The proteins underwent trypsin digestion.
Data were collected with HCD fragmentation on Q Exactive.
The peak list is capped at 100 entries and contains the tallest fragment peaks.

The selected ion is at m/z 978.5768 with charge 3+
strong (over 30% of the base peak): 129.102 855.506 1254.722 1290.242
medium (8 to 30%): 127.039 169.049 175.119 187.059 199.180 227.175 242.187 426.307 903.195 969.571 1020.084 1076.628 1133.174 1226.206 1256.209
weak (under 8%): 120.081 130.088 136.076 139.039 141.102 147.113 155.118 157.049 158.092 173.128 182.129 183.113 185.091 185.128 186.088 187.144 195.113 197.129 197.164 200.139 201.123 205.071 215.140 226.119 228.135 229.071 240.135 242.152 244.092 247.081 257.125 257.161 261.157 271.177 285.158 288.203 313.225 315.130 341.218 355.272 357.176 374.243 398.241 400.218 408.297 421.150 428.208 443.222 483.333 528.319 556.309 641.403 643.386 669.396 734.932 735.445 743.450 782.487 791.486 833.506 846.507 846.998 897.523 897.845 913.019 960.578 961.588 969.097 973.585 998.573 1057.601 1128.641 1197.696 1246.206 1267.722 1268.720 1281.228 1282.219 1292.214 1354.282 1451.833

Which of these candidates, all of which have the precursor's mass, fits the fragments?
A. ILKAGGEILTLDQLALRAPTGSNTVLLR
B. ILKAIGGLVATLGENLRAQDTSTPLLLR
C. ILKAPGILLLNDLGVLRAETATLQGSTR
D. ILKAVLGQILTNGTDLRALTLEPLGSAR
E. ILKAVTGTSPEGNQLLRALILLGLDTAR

A fits best. Matched fragment ions of the b and y series: 23 for A, 9 for B, 7 for C, 7 for D and 8 for E.

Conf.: 0.99
Assigned peaks:
- 158.092: y1-NH3
- 173.128: internal TV-CO
- 175.119: y1
- 183.113: internal TV-H2O
- 185.128: internal LA
- 186.088: internal AGG
- 187.144: internal LT-CO
- 197.129: internal LT-H2O
- 199.180: a2
- 200.139: internal KA
- 201.123: internal TV
- 215.140: internal LT
- 227.175: b2
- 242.152: internal QL
- 242.187: internal LK
- 244.092: internal DQ
- 257.161: internal KAG
- 271.177: y2-NH3
- 288.203: y2
- 313.225: internal LKA
- 315.130: internal AGGE
- 355.272: b3
- 357.176: internal LDQ
- 408.297: b4-H2O
- 426.307: b4
- 483.333: b5
- 556.309: y11-NH3²⁺
- 641.403: a7
- 669.396: b7
- 734.932: y14²⁺
- 782.487: b8
- 791.486: y15²⁺
- 846.507: y16-H2O²⁺
- 846.998: y16-NH3²⁺
- 855.506: y16²⁺
- 903.195: y26³⁺
- 913.019: y17²⁺
- 969.571: y18²⁺
- 1020.084: y19²⁺
- 1057.601: y10
- 1076.628: y20²⁺
- 1128.641: y11
- 1133.174: y21²⁺
- 1197.696: y22²⁺
- 1226.206: y23²⁺
- 1246.206: y24-NH3²⁺
- 1254.722: y24²⁺
- 1267.722: y12-NH3
- 1268.720: y12-NH3 iso1
- 1281.228: y25-H2O²⁺
- 1290.242: y25²⁺
- 1354.282: y26²⁺
- 1451.833: y14-NH3